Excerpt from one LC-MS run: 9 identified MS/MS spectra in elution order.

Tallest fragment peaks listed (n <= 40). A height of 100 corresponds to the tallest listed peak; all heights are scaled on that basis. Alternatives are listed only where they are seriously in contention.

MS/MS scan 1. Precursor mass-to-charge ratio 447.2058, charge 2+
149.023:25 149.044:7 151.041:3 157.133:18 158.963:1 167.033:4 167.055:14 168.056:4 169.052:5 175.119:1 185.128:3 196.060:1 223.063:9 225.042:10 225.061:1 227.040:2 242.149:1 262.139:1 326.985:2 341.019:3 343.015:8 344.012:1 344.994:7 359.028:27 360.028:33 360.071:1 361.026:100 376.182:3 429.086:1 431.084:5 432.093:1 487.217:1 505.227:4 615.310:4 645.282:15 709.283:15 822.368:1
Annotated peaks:
| m/z | ion |
|---|---|
| 157.133 | a_2 |
| 185.128 | b_2 |
| 242.149 | b_3 |
| 262.139 | y_2 |
| 376.182 | y_3 |
| 487.217 | y_4-H2O |
| 505.227 | y_4 |
| 645.282 | y_6-CH4SO |
| 709.283 | y_6 |
| 822.368 | y_7 |
Putative IDs:
  ALGM(ox)ENDK [90%]
Mods: oxidation on M4
Error: +1.1 ppm
Matched intensity: 18%
Residues the ladder does not order: D7-K8

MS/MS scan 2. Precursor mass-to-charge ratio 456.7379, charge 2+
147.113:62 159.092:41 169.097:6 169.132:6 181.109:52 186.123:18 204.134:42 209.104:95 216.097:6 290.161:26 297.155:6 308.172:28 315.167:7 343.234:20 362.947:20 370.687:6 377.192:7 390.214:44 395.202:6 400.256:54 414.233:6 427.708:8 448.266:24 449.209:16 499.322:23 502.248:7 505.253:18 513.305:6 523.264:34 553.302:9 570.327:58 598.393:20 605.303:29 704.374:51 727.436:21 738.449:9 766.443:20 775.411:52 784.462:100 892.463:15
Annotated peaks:
| m/z | ion |
|---|---|
| 147.113 | y_1 |
| 159.092 | imm(W) |
| 181.109 | a_2 |
| 186.123 | y_2-H2O |
| 204.134 | y_2 |
| 209.104 | b_2 |
| 216.097 | int. SQ |
| 290.161 | b_3-H2O |
| 297.155 | int. VSQ-H2O |
| 308.172 | b_3 |
| 315.167 | int. VSQ |
| 377.192 | b_4-H2O |
| 390.214 | y_3 |
| 395.202 | b_4 |
| 505.253 | b_5-H2O |
| 523.264 | b_5 |
| 605.303 | y_5 |
| 704.374 | y_6 |
| 775.411 | y_7 |
Putative IDs:
  HAVSQWGK [99%]
Mods: none
Error: -0.1 ppm
Matched intensity: 58%
Residues the ladder does not order: none

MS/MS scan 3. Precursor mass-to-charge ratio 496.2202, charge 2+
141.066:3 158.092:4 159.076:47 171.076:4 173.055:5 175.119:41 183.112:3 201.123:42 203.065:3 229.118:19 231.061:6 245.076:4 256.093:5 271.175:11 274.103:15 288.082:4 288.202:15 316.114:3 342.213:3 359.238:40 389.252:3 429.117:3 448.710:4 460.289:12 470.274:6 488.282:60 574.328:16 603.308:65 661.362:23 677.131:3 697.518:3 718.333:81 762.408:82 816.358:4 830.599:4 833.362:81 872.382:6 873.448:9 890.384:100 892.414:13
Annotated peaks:
| m/z | ion |
|---|---|
| 141.066 | b_2-H2O |
| 158.092 | y_1-NH3 |
| 159.076 | b_2 |
| 173.055 | int. GD |
| 175.119 | y_1 |
| 203.065 | int. DD-CO |
| 231.061 | int. DD |
| 245.076 | int. DE |
| 256.093 | b_3-H2O |
| 271.175 | y_2-NH3 |
| 274.103 | b_3 |
| 288.082 | int. GDD |
| 288.202 | y_2 |
| 316.114 | int. DEA |
| 342.213 | y_3-NH3 |
| 359.238 | y_3 |
| 470.274 | y_4-H2O |
| 488.282 | y_4 |
| 603.308 | y_5 |
| 718.333 | y_6 |
| 833.362 | y_7 |
| 890.384 | y_8 |
Putative IDs:
  TGDDDEALR [99%]
Mods: none
Error: +0.4 ppm
Matched intensity: 70%
Residues the ladder does not order: none

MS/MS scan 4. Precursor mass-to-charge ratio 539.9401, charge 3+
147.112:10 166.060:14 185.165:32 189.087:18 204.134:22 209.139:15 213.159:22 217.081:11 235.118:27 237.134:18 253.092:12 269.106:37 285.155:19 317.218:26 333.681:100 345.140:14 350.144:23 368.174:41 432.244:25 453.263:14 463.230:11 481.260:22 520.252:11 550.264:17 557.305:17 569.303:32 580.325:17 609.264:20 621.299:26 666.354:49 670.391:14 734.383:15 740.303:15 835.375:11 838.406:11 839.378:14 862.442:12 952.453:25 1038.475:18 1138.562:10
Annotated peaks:
| m/z | ion |
|---|---|
| 147.112 | y_1 |
| 185.165 | a_2 |
| 204.134 | y_2 |
| 209.139 | int. HV-CO |
| 213.159 | b_2 |
| 235.118 | int. PH |
| 237.134 | int. HV |
| 253.092 | int. HD |
| 269.106 | int. MH |
| 285.155 | y_5^2+ |
| 317.218 | y_3 |
| 333.681 | y_6^2+ |
| 350.144 | int. DPH |
| 368.174 | int. VMH |
| 432.244 | y_4 |
| 453.263 | a_4 |
| 463.230 | int. PHDI |
| 481.260 | b_4 |
| 520.252 | int. PHDIG |
| 569.303 | y_5 |
| 580.325 | b_5 |
| 666.354 | y_6 |
| 838.406 | y_8 |
| 952.453 | b_9 |
| 1038.475 | y_10 |
Putative IDs:
  IVMHVAEGDPHDIGK [99%]
Mods: none
Error: +0.2 ppm
Matched intensity: 74%
Residues the ladder does not order: I1-V2, M3-H4, A6-E7, G8-D9

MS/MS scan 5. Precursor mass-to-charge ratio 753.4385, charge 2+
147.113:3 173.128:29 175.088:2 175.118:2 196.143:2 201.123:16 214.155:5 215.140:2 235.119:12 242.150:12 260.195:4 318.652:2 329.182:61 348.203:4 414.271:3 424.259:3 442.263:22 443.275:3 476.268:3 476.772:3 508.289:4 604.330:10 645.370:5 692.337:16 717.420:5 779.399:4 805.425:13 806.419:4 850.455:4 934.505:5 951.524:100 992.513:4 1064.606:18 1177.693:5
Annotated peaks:
| m/z | ion |
|---|---|
| 147.113 | y_1 |
| 173.128 | a_2 |
| 201.123 | b_2 |
| 214.155 | int. QI-CO |
| 215.140 | int. IT |
| 235.119 | int. PH |
| 242.150 | int. QI |
| 260.195 | y_2 |
| 329.182 | b_3 |
| 348.203 | int. IPH |
| 414.271 | a_4 |
| 424.259 | b_4-H2O |
| 442.263 | b_4 |
| 476.268 | y_8^2+ |
| 476.772 | y_8^2+ isotope |
| 604.330 | y_5 |
| 692.337 | int. PHITNE |
| 717.420 | y_6 |
| 934.505 | y_8-NH3 |
| 951.524 | y_8 |
| 1064.606 | y_9 |
| 1177.693 | y_10 |
Putative IDs:
  TVQIIPHITNEIK [99%]
Mods: none
Error: +0.7 ppm
Matched intensity: 87%
Residues the ladder does not order: T1-V2, P6-H7, T9-E11

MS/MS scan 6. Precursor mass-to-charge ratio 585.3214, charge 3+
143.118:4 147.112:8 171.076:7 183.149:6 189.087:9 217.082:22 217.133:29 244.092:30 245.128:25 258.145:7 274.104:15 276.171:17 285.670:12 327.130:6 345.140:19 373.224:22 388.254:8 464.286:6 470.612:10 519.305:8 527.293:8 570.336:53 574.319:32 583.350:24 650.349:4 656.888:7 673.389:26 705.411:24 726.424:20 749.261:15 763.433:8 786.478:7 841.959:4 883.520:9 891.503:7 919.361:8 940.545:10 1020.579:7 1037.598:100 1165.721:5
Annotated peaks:
| m/z | ion |
|---|---|
| 147.112 | y_1 |
| 189.087 | int. DT-CO |
| 217.082 | int. DT |
| 217.133 | int. PF-CO |
| 244.092 | b_3 |
| 245.128 | int. PF |
| 258.145 | y_2-NH3 |
| 274.104 | int. GDT |
| 276.171 | int. FK |
| 327.130 | b_4-H2O |
| 345.140 | b_4 |
| 373.224 | int. PFK |
| 388.254 | y_3 |
| 464.286 | int. PGPIV |
| 519.305 | y_10^2+ |
| 527.293 | int. PFKPG |
| 574.319 | y_5 |
| 583.350 | y_11^2+ |
| 656.888 | y_12^2+ |
| 673.389 | y_6 |
| 705.411 | y_13^2+ |
| 786.478 | y_7 |
| 841.959 | y_16^2+ |
| 883.520 | y_8 |
| 940.545 | y_9 |
| 1020.579 | y_10-NH3 |
| 1037.598 | y_10 |
Putative IDs:
  AGDTPFKPGPIVGELQK [99%]
Mods: none
Error: +0.8 ppm
Matched intensity: 76%
Residues the ladder does not order: G2-D3, G13-E14, L15-Q16

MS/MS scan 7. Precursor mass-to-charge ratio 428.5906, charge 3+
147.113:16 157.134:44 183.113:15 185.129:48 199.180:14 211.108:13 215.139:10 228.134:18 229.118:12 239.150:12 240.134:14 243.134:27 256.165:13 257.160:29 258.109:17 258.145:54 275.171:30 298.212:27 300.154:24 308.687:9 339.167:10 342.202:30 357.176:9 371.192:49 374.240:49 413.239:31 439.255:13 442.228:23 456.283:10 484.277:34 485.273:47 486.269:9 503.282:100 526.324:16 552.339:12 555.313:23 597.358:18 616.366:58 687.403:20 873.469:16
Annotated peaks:
| m/z | ion |
|---|---|
| 147.113 | y_1 |
| 157.134 | a_2 |
| 185.129 | b_2 |
| 215.139 | int. IE-CO |
| 228.134 | int. VQ |
| 229.118 | int. LD |
| 243.134 | int. IE |
| 256.165 | int. AAI |
| 257.160 | y_2-H2O |
| 258.109 | int. DAA |
| 258.145 | y_2-NH3 |
| 275.171 | y_2 |
| 298.212 | b_3 |
| 300.154 | int. LDA |
| 308.687 | y_5^2+ |
| 339.167 | int. EVQ-H2O |
| 342.202 | int. LLD |
| 357.176 | int. EVQ |
| 371.192 | int. LDAA |
| 374.240 | y_3 |
| 413.239 | int. ALLD |
| 485.273 | y_4-H2O |
| 503.282 | y_4 |
| 526.324 | b_5 |
| 597.358 | b_6 |
| 616.366 | y_5 |
| 687.403 | y_6 |
| 873.469 | y_8 |
Putative IDs:
  IALLDAAIEVQK [99%]
Mods: none
Error: +0.2 ppm
Matched intensity: 81%
Residues the ladder does not order: I1-A2

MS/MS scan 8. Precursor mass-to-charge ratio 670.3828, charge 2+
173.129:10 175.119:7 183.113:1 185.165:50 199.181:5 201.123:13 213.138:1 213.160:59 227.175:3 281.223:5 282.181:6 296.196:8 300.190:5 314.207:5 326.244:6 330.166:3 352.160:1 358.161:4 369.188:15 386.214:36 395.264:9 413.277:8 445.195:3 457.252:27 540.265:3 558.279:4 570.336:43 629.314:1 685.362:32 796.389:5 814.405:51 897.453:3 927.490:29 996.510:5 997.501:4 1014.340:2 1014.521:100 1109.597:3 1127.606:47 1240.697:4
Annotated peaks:
| m/z | ion |
|---|---|
| 173.129 | int. IS-CO |
| 175.119 | y_1 |
| 183.113 | int. IS-H2O |
| 185.165 | a_2 |
| 199.181 | int. LI-CO |
| 201.123 | int. IS |
| 213.160 | b_2 |
| 227.175 | int. LI |
| 282.181 | int. LAP |
| 296.196 | int. LIS-H2O |
| 314.207 | int. LIS |
| 326.244 | b_3 |
| 330.166 | int. SLE |
| 358.161 | int. LED |
| 369.188 | y_3-NH3 |
| 386.214 | y_3 |
| 395.264 | b_4-H2O |
| 413.277 | b_4 |
| 445.195 | int. SLED |
| 457.252 | y_4 |
| 570.336 | y_5 |
| 685.362 | y_6 |
| 796.389 | y_7-H2O |
| 814.405 | y_7 |
| 927.490 | y_8 |
| 996.510 | y_9-H2O |
| 997.501 | y_9-NH3 |
| 1014.521 | y_9 |
| 1109.597 | y_10-H2O |
| 1127.606 | y_10 |
| 1240.697 | y_11 |
Putative IDs:
  VLISLEDLAPNR [99%]
Mods: none
Error: +0.2 ppm
Matched intensity: 96%
Residues the ladder does not order: P10-N11

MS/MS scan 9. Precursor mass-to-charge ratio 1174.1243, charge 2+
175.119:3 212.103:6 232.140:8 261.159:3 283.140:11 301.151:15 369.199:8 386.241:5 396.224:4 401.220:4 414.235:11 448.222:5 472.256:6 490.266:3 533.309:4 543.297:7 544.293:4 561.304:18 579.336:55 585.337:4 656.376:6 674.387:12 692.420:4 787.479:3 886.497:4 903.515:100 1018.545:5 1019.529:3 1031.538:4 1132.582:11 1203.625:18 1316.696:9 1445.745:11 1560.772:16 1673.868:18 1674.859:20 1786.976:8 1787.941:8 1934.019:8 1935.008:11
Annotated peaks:
| m/z | ion |
|---|---|
| 175.119 | y_1 |
| 212.103 | b_3-H2O |
| 232.140 | y_2 |
| 261.159 | int. IF |
| 283.140 | b_4-H2O |
| 301.151 | b_4 |
| 369.199 | y_3 |
| 386.241 | a_5 |
| 396.224 | b_5-H2O |
| 414.235 | b_5 |
| 533.309 | a_6 |
| 543.297 | b_6-H2O |
| 561.304 | b_6 |
| 579.336 | y_5 |
| 656.376 | b_7-H2O |
| 674.387 | b_7 |
| 692.420 | y_6 |
| 787.479 | b_8 |
| 886.497 | y_8-NH3 |
| 903.515 | y_8 |
| 1018.545 | y_9 |
| 1031.538 | b_10 |
| 1132.582 | y_10 |
| 1203.625 | y_11 |
| 1316.696 | y_12 |
| 1445.745 | y_13 |
| 1560.772 | y_14 |
| 1673.868 | y_15 |
| 1674.859 | y_15 isotope |
| 1934.019 | y_17 |
| 1935.008 | y_17 isotope |
Putative IDs:
  AASAIFILDELANDPNIPLHGR [99%]
Mods: none
Error: +0.4 ppm
Matched intensity: 91%
Residues the ladder does not order: A1-A4, P15-N16, P18-L19

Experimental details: The study asks what drives the large variation in nucleoid-associated protein (NAP) abundance across archaea, combining phylogenomics with quantitative proteomics. This deposit holds whole-cell extract proteomes of Methanomassiliicoccus luminyensis, used to measure relative NAP investment as a fraction of total protein. Sample conditions: organism: Methanomassiliicoccus luminyensis; strain: DSM 25720; material: cells; extract: whole cell extract; time: 10 days growth. The sample was digested using trypsin. MS2 spectra: HCD, acquired on Q Exactive.